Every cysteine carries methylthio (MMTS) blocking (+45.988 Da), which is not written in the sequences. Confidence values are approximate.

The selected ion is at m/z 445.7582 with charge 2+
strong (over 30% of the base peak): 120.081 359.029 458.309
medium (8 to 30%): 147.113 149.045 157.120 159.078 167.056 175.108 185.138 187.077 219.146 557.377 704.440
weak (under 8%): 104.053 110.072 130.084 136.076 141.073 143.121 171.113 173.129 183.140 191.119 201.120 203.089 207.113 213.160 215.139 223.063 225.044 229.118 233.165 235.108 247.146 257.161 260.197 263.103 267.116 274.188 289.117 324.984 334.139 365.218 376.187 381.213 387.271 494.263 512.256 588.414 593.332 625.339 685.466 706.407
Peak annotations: [(274.188, "y2"), (387.271, "y3"), (458.309, "y4"), (557.377, "y5"), (704.440, "y6"), (334.139, "b3"), (257.161, "y2-NH3"), (159.078, "a2"), (171.113, "internal VA"), (213.160, "internal IV"), (247.146, "internal FV"), (120.081, "imm. F")]
Leading candidate: DAFVAIVR
Estimated probability: 0.99
Mods: none
Calculated mass: 889.5022 Da
Error: -0.3 ppm
Explained intensity: 43%
Neutral mass: 889.502 Da

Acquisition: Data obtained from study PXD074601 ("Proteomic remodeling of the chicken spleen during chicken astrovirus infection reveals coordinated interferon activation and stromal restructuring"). The sample was prepared from Gallus gallus. Sample conditions: strain: specific-pathogen-free White Leghorn; material: spleen; time: 4 days post-infection. Digest: trypsin. The measurements were made on Q Exactive.